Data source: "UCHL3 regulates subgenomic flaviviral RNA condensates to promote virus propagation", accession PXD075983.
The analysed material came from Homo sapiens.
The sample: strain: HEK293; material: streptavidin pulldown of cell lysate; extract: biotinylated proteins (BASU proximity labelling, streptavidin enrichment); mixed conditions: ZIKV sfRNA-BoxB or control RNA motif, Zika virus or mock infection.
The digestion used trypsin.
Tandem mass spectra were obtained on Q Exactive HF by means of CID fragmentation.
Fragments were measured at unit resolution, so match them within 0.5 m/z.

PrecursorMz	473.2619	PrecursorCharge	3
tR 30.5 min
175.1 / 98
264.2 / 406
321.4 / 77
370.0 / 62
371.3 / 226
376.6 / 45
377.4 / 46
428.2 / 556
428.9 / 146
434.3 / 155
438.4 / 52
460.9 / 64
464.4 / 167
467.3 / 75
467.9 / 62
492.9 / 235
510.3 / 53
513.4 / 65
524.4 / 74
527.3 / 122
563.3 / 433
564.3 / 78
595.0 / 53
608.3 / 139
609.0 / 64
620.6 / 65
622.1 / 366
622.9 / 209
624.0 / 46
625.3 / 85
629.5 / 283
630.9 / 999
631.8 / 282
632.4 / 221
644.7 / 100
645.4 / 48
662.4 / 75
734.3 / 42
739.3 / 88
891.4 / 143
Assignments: 175.1 [y1+], 371.3 [y3+], 527.3 [y4+], 264.2 [y4++], 428.2 [y7++], 492.9 [y8++], 434.3 [b1+], 563.3 [b2+], 662.4 [b3+], 891.4 [b5+], 524.4 [b6++], 622.1 [b8++], 510.3 [y4-NH3+], 625.3 [y5-NH3+], 467.3 [prec-H2O+++], 564.3 [b2+ isotope]
Peptide candidates:
- (+304.21)-EEVNDRPVR (prob. 99%)
Modified residues: a TMTpro tag on the N-terminus | Elemental formula: C53[13C]7H101N17[15N]2O20 | Precursor mass error: -0.5 ppm | Explained intensity: 48% | Cleavages seen: 6 of 8 | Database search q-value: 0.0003 | From protein: Protein PRRC2C (PRRC2C, Q9Y520) | Species: Homo sapiens | Precursor neutral mass: 1416.764 Da | Residues whose order the peaks leave open: N4-D5, P7-V8